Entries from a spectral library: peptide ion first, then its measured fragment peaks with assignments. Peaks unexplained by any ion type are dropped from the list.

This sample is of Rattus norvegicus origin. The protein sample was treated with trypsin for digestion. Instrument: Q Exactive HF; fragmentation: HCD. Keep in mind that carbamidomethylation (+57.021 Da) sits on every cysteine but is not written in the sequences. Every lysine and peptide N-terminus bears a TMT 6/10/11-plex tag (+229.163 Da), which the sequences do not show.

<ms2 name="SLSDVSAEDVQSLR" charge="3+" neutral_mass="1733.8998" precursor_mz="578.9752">
<m_z>101.072 102.055 175.119 230.171 288.202 375.234 430.293 503.293 517.320 602.365 632.346 717.391 731.418 800.436 818.445 846.433 889.476 917.469 1004.491</m_z>
<relInt>86 140 293 605 66 165 75 254 81 277 999 414 288 220 187 279 76 162 172</relInt>
<annotation>"Q immonium" "E immonium" "y1" "tag ion" "y2" "y3" "b2" "y4" "b3" "y5" "b4" "y6" "b5" "b6-H2O" "b6" "y7" "b7" "y8" "y9"</annotation>
</ms2>
Probability correct: 99%

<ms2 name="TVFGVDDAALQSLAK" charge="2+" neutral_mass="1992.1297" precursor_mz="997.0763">
<m_z>120.081 230.171 331.218 376.276 402.292 430.288 447.315 560.400 577.357 634.378 647.432 733.450 775.491 848.481 888.571 959.616 963.504 988.064 988.569 1030.651 1034.545 1077.583 1105.579 1145.677 1218.662 1260.701 1346.723 1416.792 1563.866</m_z>
<relInt>112 999 509 980 136 664 516 169 365 229 411 262 298 359 205 139 612 327 474 449 204 108 298 300 199 232 151 215 252</relInt>
<annotation>"F immonium" "tag ion" "b1" "y1" "a2" "b2" "y2" "y3" "b3" "b4" "y4" "b5" "y5" "b6" "y6" "y7" "b7" "prec-H2O++" "prec-NH3++" "y8" "b8" "a9" "b9" "y9" "b10" "y10" "b11" "y12" "y13"</annotation>
</ms2>
Probability correct: 99%

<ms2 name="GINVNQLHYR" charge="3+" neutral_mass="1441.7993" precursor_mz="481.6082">
<m_z>101.072 110.072 112.087 136.076 158.093 175.119 214.118 230.170 238.125 243.111 251.151 287.192 301.130 321.153 338.184 372.282 400.276 458.213 475.243 486.325 514.320 585.396 588.328 613.389 716.388 727.437 813.404 830.427 838.464 855.489 968.580</m_z>
<relInt>134 406 47 61 56 343 57 125 117 33 41 65 44 43 238 95 345 51 504 79 999 140 303 302 188 170 58 159 58 85 34</relInt>
<annotation>"Q immonium" "H immonium" "R-NH3 immonium" "Y immonium" "y1-NH3" "y1" "int. NV" "tag ion" "y3++" "int. NQ" "int. LH" "b1" "int. HY" "y2-NH3" "y2" "a2" "b2" "y3-NH3" "y3" "a3" "b3" "a4" "y4" "b4" "y5" "b5" "y6-NH3" "y6" "b6-NH3" "b6" "b7"</annotation>
</ms2>
Probability correct: 99%

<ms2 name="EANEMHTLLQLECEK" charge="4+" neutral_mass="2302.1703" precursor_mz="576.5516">
<m_z>101.071 102.056 110.072 133.043 230.171 358.266 376.276 471.227 487.306 505.319 512.735 521.746 569.284 634.828 665.349 673.337 698.860 776.381 794.394 804.381</m_z>
<relInt>154 264 416 189 698 170 999 164 121 460 222 486 286 415 787 110 280 134 151 138</relInt>
<annotation>"Q immonium" "E immonium" "H immonium" "C(cam) immonium" "tag ion" "y1-H2O" "y1" "b6++" "y2-H2O" "y2" "b7-H2O++" "b7++" "b8-H2O++" "b9++" "y3" "b4" "b10++" "y4-H2O" "y4" "b5"</annotation>
</ms2>
Probability correct: 99%

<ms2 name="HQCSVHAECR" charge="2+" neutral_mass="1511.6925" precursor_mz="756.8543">
<m_z>110.072 112.087 175.119 209.102 230.171 318.128 335.150 339.236 367.229 464.191 489.744 495.291 535.232 589.785 672.290 747.844 748.344 841.419 858.381 978.472 1018.417 1049.519 1129.464 1146.480 1178.549</m_z>
<relInt>170 98 357 73 809 79 999 214 664 93 138 258 215 101 165 86 565 313 152 208 329 124 123 569 341</relInt>
<annotation>"H immonium" "R-NH3 immonium" "y1" "int. HA" "tag ion" "y2-NH3" "y2" "a1" "b1" "y3" "b6++" "b2" "y4" "b8++" "y5" "prec-H2O++" "prec-NH3++" "b5" "y7" "b6" "y8" "b7" "y9-NH3" "y9" "b8"</annotation>
</ms2>
Probability correct: 99%